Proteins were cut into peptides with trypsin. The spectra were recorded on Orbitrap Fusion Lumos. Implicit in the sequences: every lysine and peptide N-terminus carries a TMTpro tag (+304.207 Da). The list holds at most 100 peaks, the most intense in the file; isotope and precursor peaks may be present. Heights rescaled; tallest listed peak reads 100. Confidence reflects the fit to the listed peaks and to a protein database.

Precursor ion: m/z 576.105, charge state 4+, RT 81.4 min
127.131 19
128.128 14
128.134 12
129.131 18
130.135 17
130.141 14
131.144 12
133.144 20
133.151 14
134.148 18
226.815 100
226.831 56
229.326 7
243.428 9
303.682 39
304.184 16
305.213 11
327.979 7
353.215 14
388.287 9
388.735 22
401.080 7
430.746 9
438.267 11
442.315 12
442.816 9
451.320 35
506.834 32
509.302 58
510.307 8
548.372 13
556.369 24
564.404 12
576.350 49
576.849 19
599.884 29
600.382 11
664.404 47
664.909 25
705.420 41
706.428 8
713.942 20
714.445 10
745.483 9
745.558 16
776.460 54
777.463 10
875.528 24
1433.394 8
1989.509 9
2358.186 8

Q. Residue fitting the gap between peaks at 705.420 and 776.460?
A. The gap comes to 71.040. The residue that fits is alanine (A), residue mass 71.037.

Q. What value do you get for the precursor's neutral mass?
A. The expression (m/z − 1.00728) × 4 evaluates to 2300.391 Da.

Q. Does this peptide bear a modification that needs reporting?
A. None.

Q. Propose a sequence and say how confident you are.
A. GFPVAVVESVEKK
Probability correct: 99%
Runners-up: none

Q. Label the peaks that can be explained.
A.
509.302  b2
776.460  b5
664.404  y6++
705.420  b4
451.320  y1
506.834  y3++
599.884  y5++
664.909  y6++ isotope
556.369  y4++
875.528  b6
133.144  reporter ion
713.942  y7++
127.131  reporter ion
134.148  reporter ion
129.131  reporter ion
130.135  reporter ion
128.128  reporter ion
130.141  reporter ion
133.151  reporter ion
128.134  reporter ion
131.144  reporter ion
442.315  y2++
305.213  cleaved tag
600.382  y5++ isotope
777.463  b5 isotope
714.445  y7++ isotope
442.816  y2++ isotope
510.307  b2 isotope
706.428  b4 isotope

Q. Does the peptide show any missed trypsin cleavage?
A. The chain stayed uncut after K12, which makes 1.

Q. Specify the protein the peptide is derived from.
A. Cell shape-determining protein MreC (mreC, Q6MKE1), residues 270 to 282.

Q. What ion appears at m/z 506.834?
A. m/z 506.834 is identified as y3++, representing the last 3 residues (EKK), charge 2+.

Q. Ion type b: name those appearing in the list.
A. b2, b4, b5 and b6.